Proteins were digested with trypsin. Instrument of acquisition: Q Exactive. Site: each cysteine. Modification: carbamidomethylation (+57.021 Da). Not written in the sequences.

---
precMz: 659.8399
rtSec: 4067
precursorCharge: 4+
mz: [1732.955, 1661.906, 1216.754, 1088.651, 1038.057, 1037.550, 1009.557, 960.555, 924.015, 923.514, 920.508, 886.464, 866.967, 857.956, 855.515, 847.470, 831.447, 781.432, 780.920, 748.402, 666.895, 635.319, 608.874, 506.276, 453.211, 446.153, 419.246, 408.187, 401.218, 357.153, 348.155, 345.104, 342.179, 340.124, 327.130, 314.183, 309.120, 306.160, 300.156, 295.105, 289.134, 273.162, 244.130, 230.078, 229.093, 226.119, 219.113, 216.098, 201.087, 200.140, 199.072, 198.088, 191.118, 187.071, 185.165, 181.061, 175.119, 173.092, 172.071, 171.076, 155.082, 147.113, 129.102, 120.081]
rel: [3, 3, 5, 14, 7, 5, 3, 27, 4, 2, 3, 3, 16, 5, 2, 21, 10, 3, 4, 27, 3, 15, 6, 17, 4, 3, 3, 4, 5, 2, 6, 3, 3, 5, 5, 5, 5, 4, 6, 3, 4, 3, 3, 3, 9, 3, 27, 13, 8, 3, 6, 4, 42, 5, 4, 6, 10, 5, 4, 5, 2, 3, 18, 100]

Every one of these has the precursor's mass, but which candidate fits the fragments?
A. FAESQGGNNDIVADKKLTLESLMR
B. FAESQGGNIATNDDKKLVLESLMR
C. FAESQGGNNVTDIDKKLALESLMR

B, i.e. FAESQGGNIATNDDKKLVLESLMR. b and y ions that find a matching peak: 10 for A, 19 for B and 10 for C.

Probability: 99%
What each peak is: imm(F) 120.081, int(AT-H2O) 155.082, int(GN) 172.071, int(AT) 173.092, y1 175.119, a2 191.118, int(SQ-H2O) 198.088, int(AE) 201.087, int(SQ) 216.098, b2 219.113, int(GGN) 229.093, int(ND) 230.078, int(DK) 244.130, y2-NH3 289.134, y2 306.160, int(GGNI) 342.179, int(NDD) 345.104, b3 348.155, int(QGGN) 357.153, y3 419.246, int(TNDD) 446.153, y4 506.276, y10 2+ 608.874, y5 635.319, y6 748.402, y13 2+ 780.920, y14 2+ 831.447, y7 847.470, y15-H2O 2+ 857.956, y15 2+ 866.967, y16 2+ 923.514, y16 2+ M+1 924.015, y8 960.555, y19 2+ 1037.550, y19 2+ M+1 1038.057, y9 1088.651, y10 1216.754, y14 1661.906